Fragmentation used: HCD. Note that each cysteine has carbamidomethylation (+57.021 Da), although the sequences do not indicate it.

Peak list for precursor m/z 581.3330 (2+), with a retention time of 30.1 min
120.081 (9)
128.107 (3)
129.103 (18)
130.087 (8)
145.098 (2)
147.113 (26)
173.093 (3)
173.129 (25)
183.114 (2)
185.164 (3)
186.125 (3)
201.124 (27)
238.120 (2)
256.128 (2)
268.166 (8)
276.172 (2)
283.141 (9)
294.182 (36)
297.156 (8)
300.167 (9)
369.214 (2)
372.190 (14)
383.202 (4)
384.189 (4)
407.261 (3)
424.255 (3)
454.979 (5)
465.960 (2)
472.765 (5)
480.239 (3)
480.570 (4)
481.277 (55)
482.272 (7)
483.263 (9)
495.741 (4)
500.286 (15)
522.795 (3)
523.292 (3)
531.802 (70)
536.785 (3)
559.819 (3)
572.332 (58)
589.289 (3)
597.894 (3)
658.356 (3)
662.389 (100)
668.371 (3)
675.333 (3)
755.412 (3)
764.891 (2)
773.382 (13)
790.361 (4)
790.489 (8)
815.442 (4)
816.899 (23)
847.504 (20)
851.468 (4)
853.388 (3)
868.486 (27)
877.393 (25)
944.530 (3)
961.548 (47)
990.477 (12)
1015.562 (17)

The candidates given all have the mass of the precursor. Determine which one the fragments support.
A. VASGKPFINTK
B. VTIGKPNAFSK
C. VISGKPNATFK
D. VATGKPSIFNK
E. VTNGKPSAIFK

It is E, VTNGKPSAIFK.

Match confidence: 90%
Identified fragments: y1+ +K = 147.113; y2+ +F = 294.182; y3+ +I = 407.261; y6+ +PSA = 662.389; y7+ +K = 790.489; y8+ +G = 847.504; y8++ = 424.255; y9+ +N = 961.548; y9++ = 481.277; y10++ +T = 531.802; b2+ +VT = 201.124; b4+ +NG = 372.190; b5+ +K = 500.286; b8+ +PSA = 755.412; b9+ +I = 868.486; b10+ +F = 1015.562; y1-H2O+ = 129.103; y1-NH3+ = 130.087; y2-H2O+ = 276.172; y9-NH3+ = 944.530; y9-NH3++ = 472.765; y10-H2O++ = 522.795; y10-NH3++ = 523.292; b2-H2O+ = 183.114; b3-H2O+ = 297.156; b5-H2O+ = 482.272; b5-NH3+ = 483.263; b9-NH3+ = 851.468; a2+ = 173.129; parent-H2O++ = 572.332; GK internal = 186.125; PSA-H2O internal = 238.120; PSA internal = 256.128; NGK internal = 300.167; PSAI internal = 369.214; F immonium = 120.081